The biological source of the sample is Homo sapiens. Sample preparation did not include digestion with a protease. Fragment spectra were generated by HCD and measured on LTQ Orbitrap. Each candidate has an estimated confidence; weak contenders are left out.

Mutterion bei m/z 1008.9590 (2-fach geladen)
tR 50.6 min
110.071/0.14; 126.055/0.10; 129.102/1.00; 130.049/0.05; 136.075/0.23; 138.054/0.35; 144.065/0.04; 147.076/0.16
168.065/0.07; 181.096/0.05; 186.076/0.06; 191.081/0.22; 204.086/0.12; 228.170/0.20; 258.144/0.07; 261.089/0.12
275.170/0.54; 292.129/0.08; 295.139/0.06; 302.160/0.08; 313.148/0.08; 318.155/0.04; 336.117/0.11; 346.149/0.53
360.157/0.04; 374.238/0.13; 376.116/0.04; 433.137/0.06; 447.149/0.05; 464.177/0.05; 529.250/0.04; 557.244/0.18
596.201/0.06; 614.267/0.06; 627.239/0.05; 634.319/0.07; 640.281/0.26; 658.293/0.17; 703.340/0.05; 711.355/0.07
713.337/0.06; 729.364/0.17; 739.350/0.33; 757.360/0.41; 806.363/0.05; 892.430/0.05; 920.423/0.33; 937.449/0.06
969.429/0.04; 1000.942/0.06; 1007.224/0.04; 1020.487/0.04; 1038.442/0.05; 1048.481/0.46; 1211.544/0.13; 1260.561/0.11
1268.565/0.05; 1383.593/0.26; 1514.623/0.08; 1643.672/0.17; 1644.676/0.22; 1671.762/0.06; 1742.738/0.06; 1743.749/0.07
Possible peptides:
1. [-17.0265]-QPHPNTVYQYGDMEVKQ - 0.99
Formula: C89H129N23O29S; Intensity explained: 74%; Cleavages seen: 13 of 16; Protein match: Stathmin-3 (STMN3, Q9NZ72); Organism: Homo sapiens; Precursor neutral mass: 2015.903 Da
Interpreted peaks:
110.071/0.14 Imm-H; 126.055/0.10 unknown; 129.102/1.00 unknown; 130.049/0.05 y1-17; 136.075/0.23 Imm-Y; 138.054/0.35 unknown; 144.065/0.04 unknown; 147.076/0.16 y1
168.065/0.07 unknown; 181.096/0.05 a2; 186.076/0.06 unknown; 191.081/0.22 b2-18; 204.086/0.12 unknown; 228.170/0.20 int. VK; 258.144/0.07 y2-17; 261.089/0.12 int. ME
275.170/0.54 y2; 292.129/0.08 int. YQ; 295.139/0.06 int. PNT-18; 302.160/0.08 unknown; 313.148/0.08 int. PNT; 318.155/0.04 a3; 336.117/0.11 int. YGD; 346.149/0.53 b3
360.157/0.04 int. MEV; 374.238/0.13 y3; 376.116/0.04 int. DME; 433.137/0.06 int. GDME; 447.149/0.05 unknown; 464.177/0.05 int. QYGD; 529.250/0.04 a5; 557.244/0.18 b5
596.201/0.06 unknown; 614.267/0.06 unknown; 627.239/0.05 unknown; 634.319/0.07 y5; 640.281/0.26 b6-18; 658.293/0.17 b6; 703.340/0.05 int. PNTVYQ; 711.355/0.07 unknown
713.337/0.06 unknown; 729.364/0.17 a7; 739.350/0.33 b7-18; 757.360/0.41 b7; 806.363/0.05 y7; 892.430/0.05 a8; 920.423/0.33 b8; 937.449/0.06 unknown
969.429/0.04 y8; 1000.942/0.06 unknown; 1007.224/0.04 unknown; 1020.487/0.04 a9; 1038.442/0.05 unknown; 1048.481/0.46 b9; 1211.544/0.13 b10; 1260.561/0.11 y10
1268.565/0.05 b11; 1383.593/0.26 b12; 1514.623/0.08 b13; 1643.672/0.17 b14; 1644.676/0.22 b14 13C; 1671.762/0.06 y14; 1742.738/0.06 b15; 1743.749/0.07 b15 13C